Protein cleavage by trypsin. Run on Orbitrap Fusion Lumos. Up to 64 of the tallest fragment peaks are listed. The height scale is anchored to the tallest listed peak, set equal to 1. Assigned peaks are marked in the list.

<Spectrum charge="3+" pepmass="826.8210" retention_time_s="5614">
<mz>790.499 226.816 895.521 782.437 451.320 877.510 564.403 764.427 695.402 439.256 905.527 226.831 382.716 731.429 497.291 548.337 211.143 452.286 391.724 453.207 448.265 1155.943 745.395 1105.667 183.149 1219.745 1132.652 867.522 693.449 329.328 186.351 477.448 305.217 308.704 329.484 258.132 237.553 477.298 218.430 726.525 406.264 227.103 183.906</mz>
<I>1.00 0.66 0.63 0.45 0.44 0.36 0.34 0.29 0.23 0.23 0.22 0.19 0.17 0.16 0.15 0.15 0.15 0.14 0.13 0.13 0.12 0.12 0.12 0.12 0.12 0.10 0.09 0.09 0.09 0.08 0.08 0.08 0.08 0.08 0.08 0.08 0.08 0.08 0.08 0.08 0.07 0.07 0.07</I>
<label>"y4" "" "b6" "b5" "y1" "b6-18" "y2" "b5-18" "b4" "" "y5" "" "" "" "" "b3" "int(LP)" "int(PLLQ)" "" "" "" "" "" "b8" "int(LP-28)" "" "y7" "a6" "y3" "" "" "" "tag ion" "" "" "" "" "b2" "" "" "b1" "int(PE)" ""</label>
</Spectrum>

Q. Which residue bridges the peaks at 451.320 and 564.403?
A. They sit 113.083 apart, and that matches leucine or isoleucine (L/I) (residue mass 113.084).

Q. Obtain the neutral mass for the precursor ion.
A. 2477.441 Da; that is (m/z − 1.00728) times 3.

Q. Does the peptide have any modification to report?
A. Yes. Modification entry: a TMTpro tag on the N-terminus and a TMTpro tag on K17.

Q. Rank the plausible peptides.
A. (+304.21)-TAAFSLPLLQNLDPELK(+304.21)
Conf.: near certain

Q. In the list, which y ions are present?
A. y1, y2, y3, y4, y5 and y7.

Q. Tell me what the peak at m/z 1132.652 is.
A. At m/z 1132.652 the ion is y7, which denotes the last 7 residues (NLDPELK), charge 1+.